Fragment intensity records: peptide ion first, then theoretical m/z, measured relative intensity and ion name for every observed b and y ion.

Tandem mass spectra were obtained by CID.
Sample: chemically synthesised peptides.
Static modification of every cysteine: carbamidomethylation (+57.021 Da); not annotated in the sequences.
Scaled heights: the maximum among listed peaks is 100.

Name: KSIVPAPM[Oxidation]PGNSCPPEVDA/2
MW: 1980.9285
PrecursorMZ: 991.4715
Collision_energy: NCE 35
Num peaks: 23
329.218 2 b3
428.287 31 b4
525.340 2 b5
530.246 7 y5
596.377 20 b6
598.311 2 b12(2+)
627.298 100 y6
775.379 1 b15(2+)
787.329 11 y7
839.900 14 b16(2+)
840.465 57 b8
874.361 7 y8
889.434 53 b17(2+)
946.948 43 b18(2+)
1108.582 8 b11
1142.478 39 y11
1195.614 9 b12
1355.645 75 b13
1386.566 24 y13
1452.697 3 b14
1457.604 1 y14
1554.656 48 y15
1653.725 7 y16

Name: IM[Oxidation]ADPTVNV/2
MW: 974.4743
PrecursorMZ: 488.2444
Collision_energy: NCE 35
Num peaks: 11
232.129 48 y2
261.127 1 b2
331.198 4 y3
332.164 2 b3
432.245 6 y4
447.191 7 b4
529.298 5 y5
644.325 2 y6
645.291 11 b6
744.360 100 b7
858.403 25 b8

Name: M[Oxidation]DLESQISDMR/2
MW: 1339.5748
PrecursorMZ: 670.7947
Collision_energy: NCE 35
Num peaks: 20
263.070 16 b2
306.159 30 y2
376.154 37 b3
421.186 19 y3
505.196 38 b4
508.218 77 y4
539.763 6 y9(2+)
592.228 8 b5
597.277 2 y10(2+)
621.302 45 y5
720.287 15 b6
749.361 20 y6
833.371 41 b7
836.393 100 y7
920.403 11 b8
965.436 72 y8
1035.430 22 b9
1078.520 21 y9
1166.470 7 b10
1193.547 3 y10

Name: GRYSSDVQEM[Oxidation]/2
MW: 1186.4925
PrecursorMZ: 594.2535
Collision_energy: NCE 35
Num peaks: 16
214.130 1 b2
295.096 31 y2
377.193 2 b3
423.154 47 y3
447.209 1 b8(2+)
464.225 12 b4
511.731 10 b9(2+)
522.223 13 y4
551.257 12 b5
637.250 7 y5
666.284 21 b6
724.282 5 y6
765.353 97 b7
893.411 100 b8
974.377 3 y8
1022.454 71 b9

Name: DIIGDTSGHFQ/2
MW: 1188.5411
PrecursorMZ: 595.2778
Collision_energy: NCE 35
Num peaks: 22
229.118 19 b2
288.132 1 y5(2+)
294.145 5 y2
342.202 16 b3
399.224 7 b4
431.204 4 y3
448.709 1 b9(2+)
481.222 100 y9(2+)
488.225 12 y4
514.251 6 b5
522.243 11 b10(2+)
537.764 6 y10(2+)
575.257 15 y5
615.298 8 b6
676.305 13 y6
702.330 5 b7
759.352 2 b8
791.332 11 y7
848.353 73 y8
896.411 8 b9
961.437 31 y9
1043.479 11 b10

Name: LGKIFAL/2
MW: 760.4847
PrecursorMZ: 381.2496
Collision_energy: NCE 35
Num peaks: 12
132.102 30 y1
171.113 8 b2
203.139 16 y2
299.208 5 b3
315.702 14 b6(2+)
350.207 7 y3
412.292 9 b4
463.292 3 y4
559.360 25 b5
591.386 24 y5
630.397 100 b6
648.408 59 y6

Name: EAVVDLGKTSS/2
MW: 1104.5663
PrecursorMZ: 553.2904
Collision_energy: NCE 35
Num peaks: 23
193.082 5 y2
201.087 15 b2
294.130 5 y3
300.155 17 b3
354.182 2 y7(2+)
399.224 12 b4
403.716 2 y8(2+)
406.729 5 b8(2+)
422.225 15 y4
453.251 10 y9(2+)
457.253 2 b9(2+)
479.246 93 y5
500.769 22 b10(2+)
514.251 100 b5
592.330 29 y6
627.335 22 b6
684.356 10 b7
707.357 83 y7
806.425 54 y8
812.451 12 b8
905.494 12 y9
913.499 15 b9
1000.531 7 b10

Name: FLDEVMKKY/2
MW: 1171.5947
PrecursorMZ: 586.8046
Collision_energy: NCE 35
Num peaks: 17
182.081 5 y1
261.160 4 b2
310.176 6 y2
376.187 4 b3
438.271 3 y3
456.728 10 y7(2+)
496.268 24 b8(2+)
505.229 10 b4
513.270 7 y8(2+)
569.312 100 y4
604.298 2 b5
668.380 3 y5
735.338 2 b6
797.423 4 y6
863.433 5 b7
912.450 15 y7
991.528 8 b8

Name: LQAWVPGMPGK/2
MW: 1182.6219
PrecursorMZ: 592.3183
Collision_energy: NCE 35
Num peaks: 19
204.134 3 y2
242.150 34 b2
301.187 45 y3
313.187 23 b3
432.228 3 y4
471.747 11 y9(2+)
489.249 3 y5
499.266 18 b4
535.776 17 y10(2+)
586.302 91 y6
598.335 5 b5
685.370 40 y7
695.388 2 b6
752.409 2 b7
871.449 40 y8
883.449 51 b8
942.487 100 y9
980.502 3 b9
1037.524 2 b10

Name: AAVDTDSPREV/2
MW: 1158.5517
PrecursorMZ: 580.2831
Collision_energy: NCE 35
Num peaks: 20
242.150 16 b3
357.177 17 b4
402.198 2 y7(2+)
403.230 6 y3
457.222 3 b9(2+)
458.225 22 b5
500.283 100 y4
509.246 62 y9(2+)
521.744 29 b10(2+)
544.765 8 y10(2+)
573.251 16 b6
587.315 38 y5
660.284 25 b7
702.342 43 y6
757.336 3 b8
803.389 38 y7
913.437 8 b9
918.416 56 y8
1017.485 11 y9
1042.480 3 b10

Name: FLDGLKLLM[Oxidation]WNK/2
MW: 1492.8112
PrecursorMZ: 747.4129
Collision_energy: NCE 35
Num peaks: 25
261.156 24 y2
376.187 19 b3
394.239 4 b7(2+)
433.208 22 b4
447.235 32 y3
450.781 2 b8(2+)
474.770 9 y7(2+)
531.312 9 y8(2+)
546.292 25 b5
559.823 100 y9(2+)
594.270 41 y4
617.339 67 b10(2+)
673.879 17 y11(2+)
674.387 31 b6
707.354 90 y5
787.471 41 b7
820.439 84 y6
900.555 54 b8
948.534 82 y7
1047.591 38 b9
1061.618 9 y8
1118.639 28 y9
1233.666 47 y10
1346.750 3 y11
1347.713 18 b11

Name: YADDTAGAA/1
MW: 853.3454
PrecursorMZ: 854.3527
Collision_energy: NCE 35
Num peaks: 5
465.162 7 b4
566.209 6 b5
637.246 22 b6
694.268 14 b7
765.305 100 b8